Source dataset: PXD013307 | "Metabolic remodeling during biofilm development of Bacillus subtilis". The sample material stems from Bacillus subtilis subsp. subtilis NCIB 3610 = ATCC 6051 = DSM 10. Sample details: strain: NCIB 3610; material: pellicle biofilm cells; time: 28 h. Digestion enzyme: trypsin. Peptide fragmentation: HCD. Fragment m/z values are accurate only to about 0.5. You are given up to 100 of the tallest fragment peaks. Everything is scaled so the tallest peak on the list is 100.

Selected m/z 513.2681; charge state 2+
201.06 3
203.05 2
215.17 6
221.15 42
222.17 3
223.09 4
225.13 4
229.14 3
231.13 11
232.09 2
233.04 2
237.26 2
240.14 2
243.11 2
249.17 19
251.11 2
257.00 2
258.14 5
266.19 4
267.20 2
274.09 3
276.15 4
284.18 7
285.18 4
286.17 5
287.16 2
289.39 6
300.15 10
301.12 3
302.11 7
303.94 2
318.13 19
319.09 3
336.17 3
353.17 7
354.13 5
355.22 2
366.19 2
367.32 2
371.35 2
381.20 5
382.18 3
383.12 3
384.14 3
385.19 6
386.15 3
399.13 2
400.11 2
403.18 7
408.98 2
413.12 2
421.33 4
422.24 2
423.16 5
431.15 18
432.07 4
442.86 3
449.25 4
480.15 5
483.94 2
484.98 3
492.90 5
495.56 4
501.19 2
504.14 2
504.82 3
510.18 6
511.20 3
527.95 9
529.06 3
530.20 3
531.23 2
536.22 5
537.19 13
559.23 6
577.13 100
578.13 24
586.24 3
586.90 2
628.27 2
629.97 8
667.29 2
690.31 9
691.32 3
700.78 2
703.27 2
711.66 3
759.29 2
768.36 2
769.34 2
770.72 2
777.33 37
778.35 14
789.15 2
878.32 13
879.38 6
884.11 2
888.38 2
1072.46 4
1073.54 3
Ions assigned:
221.15	a2
231.13	b2-H2O
249.17	b2
276.15	y2
318.13	b3-H2O
336.17	b3
423.16	y3
431.15	b4-H2O
432.07	b4-H2O isotope
449.25	b4
480.15	y4
559.23	y5-H2O
577.13	y5
578.13	y5 isotope
690.31	y6
691.32	y6 isotope
777.33	y7
778.35	y7 isotope
878.32	y8
879.38	b8
ID: FTSIPGFEK
Reliability: 99%
Lower-ranked matches: none found
Chemical formula: C49H72N10O14
Monoisotopic mass: 1024.5229 Da
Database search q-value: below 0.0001
Order taken from the database: none